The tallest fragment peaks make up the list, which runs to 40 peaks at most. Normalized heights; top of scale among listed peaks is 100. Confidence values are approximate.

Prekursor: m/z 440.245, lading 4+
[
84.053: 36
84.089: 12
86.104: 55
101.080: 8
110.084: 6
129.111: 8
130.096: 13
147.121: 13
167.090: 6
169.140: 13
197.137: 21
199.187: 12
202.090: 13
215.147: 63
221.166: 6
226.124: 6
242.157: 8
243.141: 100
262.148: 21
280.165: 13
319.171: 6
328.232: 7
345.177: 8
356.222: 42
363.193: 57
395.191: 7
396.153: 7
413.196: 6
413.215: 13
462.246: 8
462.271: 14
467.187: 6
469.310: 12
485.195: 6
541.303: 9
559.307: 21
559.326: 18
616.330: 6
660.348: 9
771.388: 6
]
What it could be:
  IEIIQTSNAQTPVTDK (45%)
  IEILQTSNAQTPVTDK (45%)
Annotation for the first candidate:
  243.141 b(2)
  262.148 y(2)
  280.165 y(5)++
  328.232 a(3)
  345.177 y(3)-H2O
  356.222 b(3)
  363.193 y(3)
  469.310 b(4)
  541.303 y(5)-H2O
  559.307 y(5)
  660.348 y(6)
  771.388 y(7)-NH3

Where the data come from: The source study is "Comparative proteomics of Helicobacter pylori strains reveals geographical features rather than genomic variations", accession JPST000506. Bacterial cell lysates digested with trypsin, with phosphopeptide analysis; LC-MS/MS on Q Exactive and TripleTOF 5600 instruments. Sample conditions: organism: Helicobacter pylori. Enzymatic digestion was performed using trypsin.